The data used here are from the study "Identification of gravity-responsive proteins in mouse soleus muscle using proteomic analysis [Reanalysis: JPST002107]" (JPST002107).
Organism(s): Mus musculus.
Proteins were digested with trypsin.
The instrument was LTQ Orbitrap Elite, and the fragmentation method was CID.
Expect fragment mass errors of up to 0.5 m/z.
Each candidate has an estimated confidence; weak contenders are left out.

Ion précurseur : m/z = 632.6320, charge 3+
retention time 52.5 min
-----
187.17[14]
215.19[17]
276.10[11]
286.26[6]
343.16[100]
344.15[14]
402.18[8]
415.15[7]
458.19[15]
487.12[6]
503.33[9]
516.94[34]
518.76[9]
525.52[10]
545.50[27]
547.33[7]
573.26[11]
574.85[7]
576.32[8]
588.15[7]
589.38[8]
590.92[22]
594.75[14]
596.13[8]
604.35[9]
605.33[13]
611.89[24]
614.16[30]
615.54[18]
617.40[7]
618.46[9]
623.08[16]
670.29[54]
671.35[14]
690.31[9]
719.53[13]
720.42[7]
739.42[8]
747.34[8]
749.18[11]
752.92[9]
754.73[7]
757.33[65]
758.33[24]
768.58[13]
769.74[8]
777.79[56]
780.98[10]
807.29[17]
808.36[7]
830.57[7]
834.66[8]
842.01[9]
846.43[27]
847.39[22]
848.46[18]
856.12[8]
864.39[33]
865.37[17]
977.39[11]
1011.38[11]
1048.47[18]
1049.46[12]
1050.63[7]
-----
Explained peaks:
343.16 y3
458.19 y4
573.26 y5
670.29 y6
757.33 y7
516.94 y9 2+
594.75 y15 3+
749.18 b6
864.39 b7
1011.38 b8
614.16 b10 2+
777.79 b13 2+
846.43 b7-H2O
671.35 y6 iso1
758.33 y7 iso1
865.37 b7 iso1
Proposed peptide: NGK(cm)YDLDFKSPDDPAR
ID confidence: leaning, 70%